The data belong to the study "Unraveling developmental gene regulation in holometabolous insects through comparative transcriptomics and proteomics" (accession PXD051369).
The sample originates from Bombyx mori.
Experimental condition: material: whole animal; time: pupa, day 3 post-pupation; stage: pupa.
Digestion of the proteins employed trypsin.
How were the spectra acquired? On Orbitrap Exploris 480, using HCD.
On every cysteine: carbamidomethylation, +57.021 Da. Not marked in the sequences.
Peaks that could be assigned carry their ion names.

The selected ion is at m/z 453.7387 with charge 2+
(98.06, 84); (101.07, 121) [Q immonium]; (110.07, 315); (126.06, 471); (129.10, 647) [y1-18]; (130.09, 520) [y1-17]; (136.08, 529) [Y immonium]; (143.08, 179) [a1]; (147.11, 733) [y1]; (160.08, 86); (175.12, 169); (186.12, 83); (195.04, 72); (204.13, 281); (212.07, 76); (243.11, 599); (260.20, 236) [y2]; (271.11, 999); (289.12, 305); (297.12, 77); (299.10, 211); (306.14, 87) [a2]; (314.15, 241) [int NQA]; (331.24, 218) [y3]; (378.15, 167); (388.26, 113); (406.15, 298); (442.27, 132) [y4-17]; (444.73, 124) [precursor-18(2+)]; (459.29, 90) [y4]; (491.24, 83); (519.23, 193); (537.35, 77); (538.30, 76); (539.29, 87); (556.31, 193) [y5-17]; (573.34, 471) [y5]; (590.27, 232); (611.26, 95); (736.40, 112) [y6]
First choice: (ac)-QYNQALK (confidence 0.90)
Chemical formula: C40H63N11O13
Explained intensity: 47%
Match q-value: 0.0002
Order not shown by the fragments: none